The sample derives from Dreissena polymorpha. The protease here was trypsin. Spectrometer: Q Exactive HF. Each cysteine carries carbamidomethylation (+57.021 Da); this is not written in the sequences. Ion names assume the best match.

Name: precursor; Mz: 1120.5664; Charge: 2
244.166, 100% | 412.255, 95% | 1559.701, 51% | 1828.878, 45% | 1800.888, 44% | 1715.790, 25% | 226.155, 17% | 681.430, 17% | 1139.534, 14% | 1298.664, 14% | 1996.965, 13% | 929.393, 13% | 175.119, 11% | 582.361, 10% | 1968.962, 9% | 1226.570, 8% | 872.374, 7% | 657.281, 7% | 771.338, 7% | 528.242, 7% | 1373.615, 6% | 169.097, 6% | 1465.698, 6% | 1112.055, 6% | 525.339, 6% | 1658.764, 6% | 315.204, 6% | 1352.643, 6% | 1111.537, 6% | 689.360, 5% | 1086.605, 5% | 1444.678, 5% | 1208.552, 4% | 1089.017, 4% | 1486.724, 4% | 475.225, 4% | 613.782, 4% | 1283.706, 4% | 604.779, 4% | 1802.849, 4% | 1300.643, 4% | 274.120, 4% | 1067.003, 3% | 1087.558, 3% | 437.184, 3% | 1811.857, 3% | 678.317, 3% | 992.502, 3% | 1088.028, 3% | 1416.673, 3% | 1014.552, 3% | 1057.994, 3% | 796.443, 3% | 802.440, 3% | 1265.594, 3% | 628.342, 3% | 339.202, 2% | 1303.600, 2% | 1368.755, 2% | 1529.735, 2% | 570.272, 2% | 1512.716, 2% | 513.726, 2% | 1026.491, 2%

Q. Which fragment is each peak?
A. y2 +PK 244.166; y3 +A 315.204; y4 +P 412.255; y5 +I 525.339; y6 +G 582.361; y7 +V 681.430; y10 +FAD 1014.552; y14 1368.755; y19++ 992.502; b4 528.242; b5 +E 657.281; b6 +N 771.338; b7 +T 872.374; b8 +G 929.393; b10 +PL 1139.534; b10++ 570.272; b11 +S 1226.570; b11++ 613.782; b12 +F 1373.615; b13 +A 1444.678; b14 +D 1559.701; b15 +V 1658.764; b16 +G 1715.790; b17 +I 1828.878; b19 +PA 1996.965; y2-H2O 226.155; b11-H2O 1208.552; b11-H2O++ 604.779; b12-H2O++ 678.317; b17-NH3 1811.857; a10 1111.537; a13 1416.673; a17 1800.888; a19 1968.962; parent-NH3++ 1112.055; internal PA 169.097; internal GIPA 339.202

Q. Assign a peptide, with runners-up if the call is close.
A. {"(+42.01)-VDRDENTGPLSFADVGIPAPK": 0.99}

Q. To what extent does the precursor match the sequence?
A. The calculated m/z is 1120.5633, so the error is +2.8 ppm.

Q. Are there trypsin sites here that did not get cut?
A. The sequence shows 1: after R3.

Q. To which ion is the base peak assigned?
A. m/z 244.166 is y2: the last 2 residues (PK), charge 1+.

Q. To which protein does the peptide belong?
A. DUF7789 domain-containing protein (DPMN_123011, A0A9D4GTL1), residues 2 to 22.